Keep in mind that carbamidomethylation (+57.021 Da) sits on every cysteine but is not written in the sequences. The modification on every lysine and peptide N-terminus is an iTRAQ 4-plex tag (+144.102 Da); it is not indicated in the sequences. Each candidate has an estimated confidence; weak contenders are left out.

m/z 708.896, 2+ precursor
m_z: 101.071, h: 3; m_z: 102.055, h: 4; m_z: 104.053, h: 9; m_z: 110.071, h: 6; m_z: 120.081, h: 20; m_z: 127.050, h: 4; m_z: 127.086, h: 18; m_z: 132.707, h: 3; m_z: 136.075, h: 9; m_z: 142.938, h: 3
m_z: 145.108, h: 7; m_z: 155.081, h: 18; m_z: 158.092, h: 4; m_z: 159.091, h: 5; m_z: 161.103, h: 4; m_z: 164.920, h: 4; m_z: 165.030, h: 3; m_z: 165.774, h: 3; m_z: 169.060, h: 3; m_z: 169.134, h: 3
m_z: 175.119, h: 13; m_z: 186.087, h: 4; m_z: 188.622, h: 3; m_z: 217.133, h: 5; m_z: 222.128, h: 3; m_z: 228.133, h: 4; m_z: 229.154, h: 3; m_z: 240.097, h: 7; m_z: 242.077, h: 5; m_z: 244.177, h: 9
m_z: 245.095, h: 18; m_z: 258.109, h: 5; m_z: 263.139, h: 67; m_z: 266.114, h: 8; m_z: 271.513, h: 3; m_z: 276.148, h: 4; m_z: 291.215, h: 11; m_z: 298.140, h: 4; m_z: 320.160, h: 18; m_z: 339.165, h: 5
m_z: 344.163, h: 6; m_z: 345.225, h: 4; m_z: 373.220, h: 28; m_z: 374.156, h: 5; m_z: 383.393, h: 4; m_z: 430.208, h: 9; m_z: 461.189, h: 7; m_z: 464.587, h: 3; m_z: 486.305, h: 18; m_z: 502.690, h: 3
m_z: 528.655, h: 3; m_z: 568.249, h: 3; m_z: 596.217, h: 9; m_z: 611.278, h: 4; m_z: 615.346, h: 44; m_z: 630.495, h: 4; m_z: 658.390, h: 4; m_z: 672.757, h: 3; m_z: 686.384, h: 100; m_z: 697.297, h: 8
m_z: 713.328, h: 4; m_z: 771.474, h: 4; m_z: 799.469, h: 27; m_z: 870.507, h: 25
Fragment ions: 263.139 = y2 +PF, 320.160 = y3 +G, 244.177 = b1 +V, 373.220 = b2 +E, 486.305 = b3 +I, 615.346 = b4 +E, 686.384 = b5 +A, 799.469 = b6 +I, 870.507 = b7 +A, 430.208 = y4-H2O, 345.225 = a2, 658.390 = a5, 771.474 = a6, 127.086 = int GP-CO, 155.081 = int GP, 158.092 = int QG-CO, 186.087 = int QG, 228.133 = int VQ, 101.071 = immonium Q, 102.055 = immonium E, 120.081 = immonium F, 145.108 = cleaved tag
Leading candidate: VEIEAIAVQGPF
Confidence in the match: 0.99
Mods: only the fixed ones; Calculated mass: 1415.7782 Da; Cleavages seen: 9 of 11; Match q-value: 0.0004; Protein match: 2-iminobutanoate/2-iminopropanoate deaminase (Rida, P52760); Protein positions: 121-132; Protein's organism: Mus musculus; Order not shown by the fragments: V8-Q9, P11-F12

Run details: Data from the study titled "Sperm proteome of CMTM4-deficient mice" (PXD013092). The origin of the sample is Mus musculus. Conditions of this sample: material: sperm; itraq mix: Cmtm4 knockout and wild type. The proteins had been digested by trypsin. These spectra were measured on Q Exactive.